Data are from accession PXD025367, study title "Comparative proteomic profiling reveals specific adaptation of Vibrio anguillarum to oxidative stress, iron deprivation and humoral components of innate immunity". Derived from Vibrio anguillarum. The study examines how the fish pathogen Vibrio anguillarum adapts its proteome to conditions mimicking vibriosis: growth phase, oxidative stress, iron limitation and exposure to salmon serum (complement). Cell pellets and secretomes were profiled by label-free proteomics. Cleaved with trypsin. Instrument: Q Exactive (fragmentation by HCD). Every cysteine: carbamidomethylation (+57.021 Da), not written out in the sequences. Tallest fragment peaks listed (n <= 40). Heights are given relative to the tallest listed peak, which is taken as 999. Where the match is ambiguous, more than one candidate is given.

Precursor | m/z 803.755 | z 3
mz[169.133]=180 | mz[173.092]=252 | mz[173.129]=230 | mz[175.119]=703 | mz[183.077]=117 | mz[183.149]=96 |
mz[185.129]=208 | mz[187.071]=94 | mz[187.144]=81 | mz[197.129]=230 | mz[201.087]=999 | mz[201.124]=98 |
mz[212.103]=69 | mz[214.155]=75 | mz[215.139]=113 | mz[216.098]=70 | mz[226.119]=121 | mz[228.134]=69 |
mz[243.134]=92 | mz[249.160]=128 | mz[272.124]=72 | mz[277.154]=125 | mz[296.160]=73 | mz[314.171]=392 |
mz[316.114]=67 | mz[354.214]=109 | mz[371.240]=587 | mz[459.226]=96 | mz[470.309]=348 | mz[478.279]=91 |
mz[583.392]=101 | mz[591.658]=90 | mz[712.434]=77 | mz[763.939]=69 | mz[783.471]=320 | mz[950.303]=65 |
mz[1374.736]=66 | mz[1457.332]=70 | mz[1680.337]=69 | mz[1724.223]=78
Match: EALYLADEIFMTGTAAEIVPVR
Posterior probability: 90%
Mods: none | Monoisotopic mass: 2408.2297 Da | Explained intensity: 80% | Bonds covered: 9 of 21 | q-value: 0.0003 | Protein's organism: Vibrio anguillarum
Interpreted peaks: 201.087 [b2], 175.119 [y1], 371.240 [y3], 314.171 [b3], 470.309 [y4], 783.471 [y7], 173.092 [a2], 197.129 [int(VP)], 185.129 [int(AL)], 169.133 [int(VP-CO)], 249.160 [int(LY-CO)], 277.154 [int(LY)], 183.077 [b2-H2O], 215.139 [int(EI-CO)], 354.214 [y3-NH3], 583.392 [y5], 459.226 [b4-H2O], 187.071 [int(AD)], 243.134 [int(EI)], 478.279 [y9²⁺], 712.434 [y6], 296.160 [b3-H2O], 272.124 [int(AAE)], 316.114 [int(ADE)]